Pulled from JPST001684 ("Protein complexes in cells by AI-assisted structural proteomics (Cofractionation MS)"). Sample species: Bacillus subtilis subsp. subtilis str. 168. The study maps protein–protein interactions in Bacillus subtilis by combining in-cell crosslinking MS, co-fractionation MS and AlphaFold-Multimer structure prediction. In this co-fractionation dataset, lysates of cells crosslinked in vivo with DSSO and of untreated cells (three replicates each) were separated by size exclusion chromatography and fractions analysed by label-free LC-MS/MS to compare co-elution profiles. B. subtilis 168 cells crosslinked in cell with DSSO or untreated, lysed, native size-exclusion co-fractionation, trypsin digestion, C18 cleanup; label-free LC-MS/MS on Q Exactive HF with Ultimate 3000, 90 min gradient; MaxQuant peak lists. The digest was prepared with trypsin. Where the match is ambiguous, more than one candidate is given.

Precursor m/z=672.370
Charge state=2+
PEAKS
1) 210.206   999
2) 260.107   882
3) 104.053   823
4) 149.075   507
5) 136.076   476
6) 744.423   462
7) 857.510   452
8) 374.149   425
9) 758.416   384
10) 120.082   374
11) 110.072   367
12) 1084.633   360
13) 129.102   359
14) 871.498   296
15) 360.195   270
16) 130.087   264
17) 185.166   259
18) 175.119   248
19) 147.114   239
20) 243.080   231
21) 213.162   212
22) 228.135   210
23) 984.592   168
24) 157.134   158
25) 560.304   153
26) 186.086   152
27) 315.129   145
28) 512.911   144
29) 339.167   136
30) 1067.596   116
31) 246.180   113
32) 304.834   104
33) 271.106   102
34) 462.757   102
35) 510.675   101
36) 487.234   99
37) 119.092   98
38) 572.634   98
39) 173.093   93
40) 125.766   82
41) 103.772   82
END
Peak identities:
| m/z | ion |
|---|---|
| 104.05 | imm M |
| 129.10 | y1-H2O |
| 130.09 | y1-NH3 |
| 147.11 | y1 |
| 186.09 | AN internal |
| 228.14 | NL internal |
| 243.08 | b2-NH3 |
| 246.18 | y2 |
| 260.11 | b2 |
| 315.13 | ANE internal |
| 374.15 | b3 |
| 487.23 | b4 |
| 560.30 | y5 |
| 744.42 | y7 |
| 857.51 | y8 |
| 1067.60 | y10-NH3 |
| 1084.63 | y10 |
Peptide call: MQNLLAIANEVK
P(correct): 99%
Modified residues: none; Elemental formula: C58H102N16O18S; Intensity explained: 48%; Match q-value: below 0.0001; Source protein: Uncharacterized protein YdbB (ydbB, P96597); Protein positions: 4-15; Species: Bacillus subtilis; Stretches of unproven order: M1-Q2, A6-I7, A8-E10